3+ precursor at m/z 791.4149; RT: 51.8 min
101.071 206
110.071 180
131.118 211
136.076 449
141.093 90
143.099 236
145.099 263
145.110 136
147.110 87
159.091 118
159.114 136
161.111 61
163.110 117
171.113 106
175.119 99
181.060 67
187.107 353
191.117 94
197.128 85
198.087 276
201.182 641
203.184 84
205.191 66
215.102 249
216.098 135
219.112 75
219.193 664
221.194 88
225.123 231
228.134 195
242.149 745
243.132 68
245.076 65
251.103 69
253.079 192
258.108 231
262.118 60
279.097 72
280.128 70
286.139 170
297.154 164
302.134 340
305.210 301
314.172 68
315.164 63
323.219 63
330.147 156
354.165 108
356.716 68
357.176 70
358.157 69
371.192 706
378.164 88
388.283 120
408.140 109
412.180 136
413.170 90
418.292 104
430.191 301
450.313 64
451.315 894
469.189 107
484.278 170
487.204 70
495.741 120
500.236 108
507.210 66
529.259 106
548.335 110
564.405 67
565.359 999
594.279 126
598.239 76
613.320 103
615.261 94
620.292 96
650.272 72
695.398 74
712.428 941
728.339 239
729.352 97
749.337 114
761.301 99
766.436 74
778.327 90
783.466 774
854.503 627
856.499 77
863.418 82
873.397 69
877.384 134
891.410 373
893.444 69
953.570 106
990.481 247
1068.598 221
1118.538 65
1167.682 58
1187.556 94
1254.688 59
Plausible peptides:
1. IQEIEDYVQSVDVAAFNK[iTRAQ8plex] 99%
Chemical formula: C99[13C]7H166N25[15N]O35; Calculated monoisotopic mass: 2371.2214 Da; Precursor error: +0.6 ppm; Share of listed intensity explained: 69%; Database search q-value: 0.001; Organism: Penaeus vannamei; Neutral mass: 2371.223 Da; Stretches of unproven order: I1-Q2
Matched peaks: 565.359 [y2], 712.428 [y3], 451.315 [y1], 783.466 [y4], 242.149 [b2], 371.192 [b3], 854.503 [y5], 136.076 [imm Y], 891.410 [b7], 187.107 [SV internal], 302.134 [SVD internal], 430.191 [QSVD internal], 305.210 [whole tag], 198.087 [QS-H2O internal], 215.102 [VD internal], 990.481 [b8], 728.339 [b6], 258.108 [QE internal], 225.123 [b2-NH3], 1068.598 [y7], 101.071 [imm Q], 228.134 [VQ internal], 484.278 [b4], 286.139 [DVA internal], 297.154 [VQS-H2O internal], 159.114 [SV-CO internal], 216.098 [QS internal], 548.335 [y2-NH3], 408.140 [EDY internal], 500.236 [QEIE internal], 354.165 [b3-NH3], 171.113 [VA internal], 953.570 [y6], 613.320 [b5], 191.117 [AF-CO internal], 1187.556 [b10-H2O], 378.164 [DYV internal], 863.418 [a7], 219.112 [AF internal], 695.398 [y3-NH3], 766.436 [y4-NH3], 279.097 [DY internal], 357.176 [DVAA internal], 487.204 [EIED internal], 251.103 [DY-CO internal], 873.397 [b7-H2O], 243.132 [EI internal], 356.716 [y3 2+], 314.172 [VDV internal], 507.210 [EDYV internal], 1118.538 [b9], 245.076 [ED internal], 315.164 [VQS internal], 262.118 [FN internal], 1254.688 [y9], 1167.682 [y8]

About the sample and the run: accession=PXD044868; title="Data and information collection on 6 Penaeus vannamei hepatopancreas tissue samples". The sample was sourced from Penaeus vannamei. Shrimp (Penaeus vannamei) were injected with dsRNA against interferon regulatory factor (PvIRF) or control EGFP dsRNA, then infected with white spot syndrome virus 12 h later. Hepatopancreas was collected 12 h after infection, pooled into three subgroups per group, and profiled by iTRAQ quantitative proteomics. Recorded for this sample: material: hepatopancreas; treatment: white spot syndrome virus infection; time: 12 h post infection. Peptides were generated by digestion with trypsin. Spectra were acquired on Q Exactive HF.